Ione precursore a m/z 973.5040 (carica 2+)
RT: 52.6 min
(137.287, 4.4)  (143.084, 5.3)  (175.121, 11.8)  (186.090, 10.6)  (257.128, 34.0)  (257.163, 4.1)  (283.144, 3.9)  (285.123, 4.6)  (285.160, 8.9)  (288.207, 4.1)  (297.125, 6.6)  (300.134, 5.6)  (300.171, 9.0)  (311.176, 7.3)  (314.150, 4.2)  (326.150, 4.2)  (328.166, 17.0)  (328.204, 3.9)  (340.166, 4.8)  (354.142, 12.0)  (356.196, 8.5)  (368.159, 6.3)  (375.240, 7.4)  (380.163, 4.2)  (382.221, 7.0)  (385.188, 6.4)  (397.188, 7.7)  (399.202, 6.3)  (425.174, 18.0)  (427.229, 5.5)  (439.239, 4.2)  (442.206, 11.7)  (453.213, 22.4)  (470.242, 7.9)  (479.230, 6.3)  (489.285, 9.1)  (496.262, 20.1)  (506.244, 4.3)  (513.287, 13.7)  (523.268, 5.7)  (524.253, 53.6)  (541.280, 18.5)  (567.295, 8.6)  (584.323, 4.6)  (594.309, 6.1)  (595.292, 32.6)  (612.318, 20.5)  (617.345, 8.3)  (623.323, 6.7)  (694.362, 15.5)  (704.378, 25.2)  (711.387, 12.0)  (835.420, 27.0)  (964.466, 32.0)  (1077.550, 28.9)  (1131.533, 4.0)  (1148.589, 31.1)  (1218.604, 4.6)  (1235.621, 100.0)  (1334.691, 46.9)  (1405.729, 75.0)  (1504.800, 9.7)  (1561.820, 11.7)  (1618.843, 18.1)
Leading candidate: AANAGGVAVSALEMSQNSLR, 0.65; alternatively AANAGGVAVSALEMSQNSIR, 0.30
Leucine and isoleucine cannot be told apart here.
Observed mass: 1944.993 Da
What each peak is for the first candidate: 1235.621 = y11, 1405.729 = y13, 524.253 = b7-NH3, 1334.691 = y12, 257.128 = b3, 595.292 = b8-NH3, 964.466 = y8, 1148.589 = y10, 1077.550 = y9, 835.420 = y7, 704.378 = y6, 612.318 = b8, 541.280 = b7, 1618.843 = y16, 328.166 = b4, 694.362 = b9-NH3, 513.287 = a7, 711.387 = b9, 175.121 = y1, 1561.820 = y15, 442.206 = b6, 186.090 = internal-AN, 1504.800 = y14, 489.285 = y4, 300.171 = a4, 285.160 = internal-AGGV, 617.345 = y5, 375.240 = y3, 385.188 = b5, 368.159 = b5-NH3, 594.309 = b8-H2O, 523.268 = b7-H2O, 300.134 = internal-NAGG, 143.084 = b2, 584.323 = a8, 1218.604 = y11-NH3, 314.150 = internal-ANAG, 288.207 = y2

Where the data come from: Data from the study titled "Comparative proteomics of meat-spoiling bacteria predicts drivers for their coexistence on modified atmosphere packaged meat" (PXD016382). Recorded for this sample: material: bacterial cells; medium: meat simulation medium; time: exponential growth phase. Protein digestion was performed with trypsin. Recorded with HCD fragmentation (instrument: Q Exactive HF-X).